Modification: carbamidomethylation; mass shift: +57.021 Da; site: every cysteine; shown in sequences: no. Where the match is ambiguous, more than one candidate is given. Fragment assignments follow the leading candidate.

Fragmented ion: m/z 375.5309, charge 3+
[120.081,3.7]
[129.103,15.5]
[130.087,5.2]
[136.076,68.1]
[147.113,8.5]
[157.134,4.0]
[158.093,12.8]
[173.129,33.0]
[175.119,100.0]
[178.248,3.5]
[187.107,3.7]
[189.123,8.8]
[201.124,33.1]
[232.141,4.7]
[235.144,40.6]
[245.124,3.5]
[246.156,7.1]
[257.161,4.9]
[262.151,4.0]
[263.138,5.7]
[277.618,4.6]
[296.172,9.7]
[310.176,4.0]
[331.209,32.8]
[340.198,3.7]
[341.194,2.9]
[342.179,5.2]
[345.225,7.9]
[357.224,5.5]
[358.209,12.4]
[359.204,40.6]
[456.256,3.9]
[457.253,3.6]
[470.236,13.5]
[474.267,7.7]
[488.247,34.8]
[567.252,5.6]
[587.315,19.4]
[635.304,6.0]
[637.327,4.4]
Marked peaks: 136.076 imm. Y, 158.093 y1-NH3+, 175.119 y1+, 246.156 y2+, 345.225 y3+, 456.256 y4-H2O+, 474.267 y4+
Match: VKEYMEVAR - 0.95
Mods: none; Elemental formula: C49H81N13O15S; Calculated mass: 1123.5696 Da; Mass error: +1.1 ppm; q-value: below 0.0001

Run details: The sample was sourced from Moorella thermoacetica ATCC 39073. Sample details: strain: ATCC 39073. Protease used: trypsin. Acquired on Orbitrap Fusion Lumos with HCD.